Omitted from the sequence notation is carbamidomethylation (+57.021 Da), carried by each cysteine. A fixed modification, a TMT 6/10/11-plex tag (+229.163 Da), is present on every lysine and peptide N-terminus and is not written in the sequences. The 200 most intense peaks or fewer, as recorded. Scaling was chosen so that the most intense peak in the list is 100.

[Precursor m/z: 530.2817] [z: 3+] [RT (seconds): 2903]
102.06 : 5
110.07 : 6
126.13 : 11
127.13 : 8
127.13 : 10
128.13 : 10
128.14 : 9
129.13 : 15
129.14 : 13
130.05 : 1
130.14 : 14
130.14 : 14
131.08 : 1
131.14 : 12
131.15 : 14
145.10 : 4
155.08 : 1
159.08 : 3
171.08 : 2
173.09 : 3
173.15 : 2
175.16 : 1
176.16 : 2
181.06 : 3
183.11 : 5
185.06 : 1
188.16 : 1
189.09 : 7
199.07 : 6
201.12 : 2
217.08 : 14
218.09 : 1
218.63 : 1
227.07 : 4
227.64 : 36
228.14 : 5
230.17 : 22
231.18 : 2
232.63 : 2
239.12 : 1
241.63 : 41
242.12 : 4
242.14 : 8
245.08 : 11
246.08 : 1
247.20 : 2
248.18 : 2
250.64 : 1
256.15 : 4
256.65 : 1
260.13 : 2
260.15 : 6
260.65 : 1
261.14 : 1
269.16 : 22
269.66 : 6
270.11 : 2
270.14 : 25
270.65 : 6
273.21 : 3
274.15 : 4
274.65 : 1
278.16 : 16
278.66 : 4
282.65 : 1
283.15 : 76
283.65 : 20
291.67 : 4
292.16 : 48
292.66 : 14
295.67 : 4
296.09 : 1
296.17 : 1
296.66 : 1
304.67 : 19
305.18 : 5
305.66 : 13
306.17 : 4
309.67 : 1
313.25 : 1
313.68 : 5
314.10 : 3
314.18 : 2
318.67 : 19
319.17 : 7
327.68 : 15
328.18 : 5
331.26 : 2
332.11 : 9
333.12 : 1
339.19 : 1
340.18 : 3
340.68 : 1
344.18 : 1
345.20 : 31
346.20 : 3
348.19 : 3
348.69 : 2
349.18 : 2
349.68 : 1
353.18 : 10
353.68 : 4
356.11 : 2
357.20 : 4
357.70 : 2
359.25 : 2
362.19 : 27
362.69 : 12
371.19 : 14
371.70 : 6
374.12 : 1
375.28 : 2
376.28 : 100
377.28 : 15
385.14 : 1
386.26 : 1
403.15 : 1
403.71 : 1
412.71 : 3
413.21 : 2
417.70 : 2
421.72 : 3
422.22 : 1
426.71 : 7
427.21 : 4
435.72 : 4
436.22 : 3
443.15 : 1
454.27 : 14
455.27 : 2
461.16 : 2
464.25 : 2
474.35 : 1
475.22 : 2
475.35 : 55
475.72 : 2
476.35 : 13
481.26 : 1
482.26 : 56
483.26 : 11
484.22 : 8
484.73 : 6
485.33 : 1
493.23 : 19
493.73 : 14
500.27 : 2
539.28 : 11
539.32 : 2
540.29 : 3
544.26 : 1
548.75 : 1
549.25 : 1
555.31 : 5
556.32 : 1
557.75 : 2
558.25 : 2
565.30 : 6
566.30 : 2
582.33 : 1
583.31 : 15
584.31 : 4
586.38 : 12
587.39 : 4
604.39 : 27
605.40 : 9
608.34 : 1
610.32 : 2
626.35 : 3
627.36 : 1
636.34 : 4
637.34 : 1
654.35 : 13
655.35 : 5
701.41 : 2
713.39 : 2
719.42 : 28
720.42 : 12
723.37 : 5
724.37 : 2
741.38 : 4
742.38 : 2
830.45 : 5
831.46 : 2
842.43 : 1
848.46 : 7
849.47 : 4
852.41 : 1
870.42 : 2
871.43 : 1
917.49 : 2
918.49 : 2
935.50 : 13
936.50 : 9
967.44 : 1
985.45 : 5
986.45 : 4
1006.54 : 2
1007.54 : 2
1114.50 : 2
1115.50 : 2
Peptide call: DHTASEDEVK, almost certain, 99%
Modified residues: only the fixed ones
Chemical formula: C61[13C]8H111N15[15N]2O25
Theoretical neutral mass: 1587.8146 Da
Share of listed intensity explained: 79%
Backbone bonds with an ion: 9 of 9
Taxon: Desulfitobacterium hafniense
Observed mass: 1587.823 Da
Peaks accounted for:
* 102.06 = imm E
* 110.07 = imm H
* 126.13 = tag reporter
* 127.13 = tag reporter
* 127.13 = tag reporter
* 128.13 = tag reporter
* 128.14 = tag reporter
* 129.13 = tag reporter
* 129.14 = tag reporter
* 130.14 = tag reporter
* 130.14 = tag reporter
* 131.08 = AS-28 internal
* 131.14 = tag reporter
* 131.15 = tag reporter
* 145.10 = TA-28 internal
* 155.08 = TA-18 internal
* 159.08 = AS internal
* 173.09 = TA internal
* 189.09 = SE-28 internal
* 199.07 = SE-18 internal
* 217.08 = SE internal
* 218.09 = SE internal M+1
* 227.07 = ED-18 internal
* 230.17 = cleaved tag
* 231.18 = cleaved tag M+1
* 232.63 = b2-18^2+
* 239.12 = HT internal
* 241.63 = b2^2+
* 242.12 = TAS-18 internal
* 242.14 = b2^2+ M+1
* 245.08 = ED internal
* 246.08 = ED internal M+1
* 260.13 = TAS internal
* 283.15 = b3-18^2+
* 283.65 = b3-18^2+ M+1
* 292.16 = b3^2+
* 292.66 = b3^2+ M+1
* 314.10 = SED-18 internal
* 318.67 = b4-18^2+
* 319.17 = b4-18^2+ M+1
* 327.68 = b4^2+
* 328.18 = b4^2+ M+1
* 332.11 = SED internal
* 333.12 = SED internal M+1
* 345.20 = b1
* 346.20 = b1 M+1
* 356.11 = EDE-18 internal
* 359.25 = y1-17
* 362.19 = b5-18^2+
* 362.69 = b5-18^2+ M+1
* 371.19 = b5^2+
* 371.70 = b5^2+ M+1
* 374.12 = EDE internal
* 376.28 = y1
* 377.28 = y1 M+1
* 403.15 = ASED internal
* 426.71 = b6-18^2+
* 427.21 = b6-18^2+ M+1
* 435.72 = b6^2+
* 436.22 = b6^2+ M+1
* 454.27 = a2
* 455.27 = a2 M+1
* 461.16 = SEDE internal
* 464.25 = b2-18
* 475.35 = y2
* 476.35 = y2 M+1
* 482.26 = b2
* 483.26 = b2 M+1
* 484.22 = b7-18^2+
* 484.73 = b7-18^2+ M+1
* 493.23 = b7^2+
* 493.73 = b7^2+ M+1
* 548.75 = b8-18^2+
* 549.25 = b8-18^2+ M+1
* 555.31 = a3
* 556.32 = a3 M+1
* 557.75 = b8^2+
* 558.25 = b8^2+ M+1
* 565.30 = b3-18
* 566.30 = b3-18 M+1
* 583.31 = b3
* 584.31 = b3 M+1
* 586.38 = y3-18
* 587.39 = y3-18 M+1
* 604.39 = y3
* 605.40 = y3 M+1
* 626.35 = a4
* 627.36 = a4 M+1
* 636.34 = b4-18
* 637.34 = b4-18 M+1
* 654.35 = b4
* 655.35 = b4 M+1
* 701.41 = y4-18
* 713.39 = a5
* 719.42 = y4
* 720.42 = y4 M+1
* 723.37 = b5-18
* 724.37 = b5-18 M+1
* 741.38 = b5
* 742.38 = b5 M+1
* 830.45 = y5-18
* 831.46 = y5-18 M+1
* 842.43 = a6
* 848.46 = y5
* 849.47 = y5 M+1
* 852.41 = b6-18
* 870.42 = b6
* 871.43 = b6 M+1
* 917.49 = y6-18
* 918.49 = y6-18 M+1
* 935.50 = y6
* 936.50 = y6 M+1
* 967.44 = b7-18
* 985.45 = b7
* 986.45 = b7 M+1
* 1006.54 = y7
* 1007.54 = y7 M+1
* 1114.50 = b8
* 1115.50 = b8 M+1

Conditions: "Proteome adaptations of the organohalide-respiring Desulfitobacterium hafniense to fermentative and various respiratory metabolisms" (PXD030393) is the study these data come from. The sample derives from Desulfitobacterium hafniense DCB-2. The sample: strain: DCB-2; material: cells; extract: OFF-Gel peptide fraction; fraction: 01. Protease used: trypsin. The instrument in this experiment was Orbitrap Fusion Lumos; ions were fragmented by HCD.